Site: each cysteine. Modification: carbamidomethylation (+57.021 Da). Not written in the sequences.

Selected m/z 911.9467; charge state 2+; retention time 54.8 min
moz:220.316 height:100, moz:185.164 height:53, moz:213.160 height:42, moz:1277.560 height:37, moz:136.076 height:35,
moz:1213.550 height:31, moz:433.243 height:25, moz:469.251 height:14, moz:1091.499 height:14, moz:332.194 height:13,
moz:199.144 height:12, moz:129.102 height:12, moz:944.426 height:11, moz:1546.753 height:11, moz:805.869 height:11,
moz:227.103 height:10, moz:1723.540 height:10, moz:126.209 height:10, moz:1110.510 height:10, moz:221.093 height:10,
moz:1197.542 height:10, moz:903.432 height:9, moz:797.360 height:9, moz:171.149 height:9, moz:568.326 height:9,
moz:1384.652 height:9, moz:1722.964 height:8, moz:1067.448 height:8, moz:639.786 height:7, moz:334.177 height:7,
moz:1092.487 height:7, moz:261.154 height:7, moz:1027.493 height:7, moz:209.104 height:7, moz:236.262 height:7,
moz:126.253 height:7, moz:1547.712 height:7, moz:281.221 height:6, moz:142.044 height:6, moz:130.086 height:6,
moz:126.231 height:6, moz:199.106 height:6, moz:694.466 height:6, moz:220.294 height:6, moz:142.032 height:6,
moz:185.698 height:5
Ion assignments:
261.154,y2
332.194,y3
469.251,y4
568.326,y5
944.426,y8
1091.499,y9
1277.560,y11
805.869,y14 2+
213.160,b2
433.243,b4
129.102,y1-H2O
130.086,y1-NH3
1027.493,y9-CH4SO
797.360,y14-NH3 2+
185.164,a2
903.432,precursor-NH3 2+
209.104,int(HA)
221.093,int(YG)
334.177,int(IYG)
136.076,imm Y
Top candidate: VIYGLGEFNDM[Oxidation]VHANK (almost certain)
PTMs: oxidation on M11 | Chemical formula: C81H123N21O25S | Monoisotopic mass: 1821.8720 Da | Error: +3.8 ppm | Intensity explained: 52% | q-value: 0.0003 | Observed mass: 1821.879 Da

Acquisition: Source organism: Drosophila melanogaster. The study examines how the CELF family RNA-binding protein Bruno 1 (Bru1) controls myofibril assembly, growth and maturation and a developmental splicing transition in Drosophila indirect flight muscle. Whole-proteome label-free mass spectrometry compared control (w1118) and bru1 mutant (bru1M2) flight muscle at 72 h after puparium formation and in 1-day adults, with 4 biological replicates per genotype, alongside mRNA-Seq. Recorded for this sample: material: flight muscle. The proteins were cleaved with trypsin. The instrument was Q Exactive HF, and the fragmentation method was HCD.